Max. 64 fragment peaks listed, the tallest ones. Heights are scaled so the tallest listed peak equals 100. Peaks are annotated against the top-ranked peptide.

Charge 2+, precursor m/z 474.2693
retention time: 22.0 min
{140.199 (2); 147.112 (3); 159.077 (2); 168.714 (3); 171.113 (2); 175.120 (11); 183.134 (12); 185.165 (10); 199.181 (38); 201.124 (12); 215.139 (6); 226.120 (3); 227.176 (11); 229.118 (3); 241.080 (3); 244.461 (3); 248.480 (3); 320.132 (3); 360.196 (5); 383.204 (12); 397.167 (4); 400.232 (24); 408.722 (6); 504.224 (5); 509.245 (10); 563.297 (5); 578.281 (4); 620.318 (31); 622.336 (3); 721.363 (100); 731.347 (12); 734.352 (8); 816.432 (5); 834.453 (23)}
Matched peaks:
mz,ion
159.08,int. TG
175.12,y1
199.18,a2
215.14,int. LT
226.12,int. PQ
227.18,b2
383.20,y3-NH3
400.23,y3
408.72,y7-H2O^2+
563.30,y4
620.32,y5
721.36,y6
834.45,y7
Match: ILTGYPQR - firm
Mods: none
Chemical formula: C43H70N12O12
Mass error: +0.5 ppm
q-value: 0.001

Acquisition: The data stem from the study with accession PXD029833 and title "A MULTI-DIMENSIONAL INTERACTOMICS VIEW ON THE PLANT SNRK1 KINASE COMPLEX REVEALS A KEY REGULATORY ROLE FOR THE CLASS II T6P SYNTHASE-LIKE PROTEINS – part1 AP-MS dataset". Sample species: Arabidopsis thaliana. GSrhino tag affinity purification on IgG magnetic beads from total protein extracts (some with DSP cross-linking or digitonin, or TAP), on-bead or in-solution Trypsin/Lys-C digestion, label-free LC-MS/MS on LTQ Orbitrap Velos or Q Exactive. The digest was prepared with trypsin.